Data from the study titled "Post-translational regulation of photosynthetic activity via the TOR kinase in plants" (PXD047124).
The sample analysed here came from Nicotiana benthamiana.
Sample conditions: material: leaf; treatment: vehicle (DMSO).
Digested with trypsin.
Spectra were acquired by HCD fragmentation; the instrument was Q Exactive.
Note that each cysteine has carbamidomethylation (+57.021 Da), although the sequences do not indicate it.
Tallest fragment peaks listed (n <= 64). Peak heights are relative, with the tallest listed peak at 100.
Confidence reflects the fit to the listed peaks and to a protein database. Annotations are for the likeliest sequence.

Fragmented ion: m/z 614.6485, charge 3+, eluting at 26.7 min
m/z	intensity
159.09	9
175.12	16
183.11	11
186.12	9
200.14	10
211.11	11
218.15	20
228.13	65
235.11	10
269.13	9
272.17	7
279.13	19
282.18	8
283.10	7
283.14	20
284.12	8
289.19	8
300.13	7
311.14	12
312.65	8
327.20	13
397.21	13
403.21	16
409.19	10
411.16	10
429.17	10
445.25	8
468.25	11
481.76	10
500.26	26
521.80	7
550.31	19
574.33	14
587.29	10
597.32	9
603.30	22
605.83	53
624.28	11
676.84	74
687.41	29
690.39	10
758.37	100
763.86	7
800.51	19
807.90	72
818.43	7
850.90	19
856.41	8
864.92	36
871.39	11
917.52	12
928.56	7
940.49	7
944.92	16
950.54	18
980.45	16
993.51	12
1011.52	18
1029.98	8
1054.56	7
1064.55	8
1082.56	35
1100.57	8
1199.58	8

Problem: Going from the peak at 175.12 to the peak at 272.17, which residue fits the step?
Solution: Delta = 97.05; match: proline (P) (residue mass 97.05).

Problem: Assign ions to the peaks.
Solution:
  175.12 y(1)+ +R
  272.17 y(2)+ +P
  186.12 y(3)++ +V
  481.76 y(9)++
  603.30 y(11)++ +NE
  676.84 y(12)++ +F
  758.37 y(13)++ +Y
  807.90 y(14)++ +V
  864.92 y(15)++ +N
  228.13 b(2)+ +IN
  327.20 b(3)+ +V
  856.41 y(15)-NH3++
  211.11 b(2)-NH3+
  200.14 a(2)+
  283.14 internal YF-CO
  311.14 internal YF

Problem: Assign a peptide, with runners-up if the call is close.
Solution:
1. INVYFNEASGGRYVPR | high

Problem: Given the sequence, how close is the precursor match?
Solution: Calculation gives m/z 614.6480, hence an error of +0.9 ppm.